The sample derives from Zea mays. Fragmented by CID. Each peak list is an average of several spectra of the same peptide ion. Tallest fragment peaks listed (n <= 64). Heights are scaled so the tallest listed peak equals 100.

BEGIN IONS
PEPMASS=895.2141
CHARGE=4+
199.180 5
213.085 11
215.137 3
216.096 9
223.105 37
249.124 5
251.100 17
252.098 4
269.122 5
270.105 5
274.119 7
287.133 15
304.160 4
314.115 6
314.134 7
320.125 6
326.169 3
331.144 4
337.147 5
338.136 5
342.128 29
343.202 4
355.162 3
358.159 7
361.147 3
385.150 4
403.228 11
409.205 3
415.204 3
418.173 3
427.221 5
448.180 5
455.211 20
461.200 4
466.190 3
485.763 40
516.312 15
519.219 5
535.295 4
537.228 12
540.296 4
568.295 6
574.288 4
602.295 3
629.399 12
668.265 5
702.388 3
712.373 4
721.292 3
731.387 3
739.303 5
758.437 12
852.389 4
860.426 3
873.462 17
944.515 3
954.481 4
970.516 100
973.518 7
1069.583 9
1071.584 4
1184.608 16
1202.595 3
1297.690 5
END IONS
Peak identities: {"y2+": 304.16, "y3+": 403.23, "y4+": 516.31, "y5+": 629.40, "y6+": 758.44, "y7+": 873.46, "y8+": 970.52, "y8++": 485.76, "y9+": 1069.58, "y9++": 535.30, "y10+": 1184.61, "y11+": 1297.69, "b2+": 251.10, "b3+": 338.14, "b4+": 466.19, "b5+": 537.23, "b6+": 668.27, "b7+": 739.30, "b8+": 852.39, "y2-NH3+": 287.13, "b3-H2O+": 320.13, "b4-H2O+": 448.18, "b5-H2O+": 519.22, "b7-H2O+": 721.29, "a2+": 223.11, "internal PD": 213.09, "internal TL": 215.14, "internal SQ": 216.10, "internal TF": 249.12, "internal AMA": 274.12, "internal PDT": 314.13, "internal QAM": 331.14, "internal PDE": 342.13, "internal DEL": 358.16, "internal SQAM": 418.17, "internal PDEL": 455.21, "internal PDTF": 461.20, "internal PDELL": 568.30, "internal PDTFI": 574.29}
First choice: SYSQAMALETLEIR[Deamidated]PDTFILLDVPDELLVER
Confidence: 99%
Modified residues: citrullination on R14
Elemental formula: C160H257N37O53S
Cleavages seen: 17 of 30
Protein: Adenylate kinase, chloroplastic (ADK1, P43188)
Organism: Zea mays